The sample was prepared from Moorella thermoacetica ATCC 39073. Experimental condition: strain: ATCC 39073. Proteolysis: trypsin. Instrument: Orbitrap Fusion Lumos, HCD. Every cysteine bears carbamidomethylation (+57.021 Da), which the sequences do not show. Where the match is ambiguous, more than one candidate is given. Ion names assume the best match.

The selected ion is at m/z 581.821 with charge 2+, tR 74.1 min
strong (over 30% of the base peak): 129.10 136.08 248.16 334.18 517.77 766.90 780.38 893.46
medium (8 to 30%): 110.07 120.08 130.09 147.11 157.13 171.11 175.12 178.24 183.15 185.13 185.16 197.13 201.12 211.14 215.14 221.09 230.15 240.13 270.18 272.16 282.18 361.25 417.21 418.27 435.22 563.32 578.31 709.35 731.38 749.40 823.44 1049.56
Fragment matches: 175.12 y1 +R; 578.31 y5; 709.35 y6 +M; 780.38 y7 +A; 893.46 y8 +L; 1049.56 y10 +GV; 171.11 b2 +IG; 270.18 b3 +V; 823.44 b9-H2O; 120.08 immonium F
Proposed sequence: IGVLAMQGAFR (90%)
Mods: none | Formula: C52H87N15O13S | Share of listed intensity explained: 24% | Bond coverage: 7 of 10 | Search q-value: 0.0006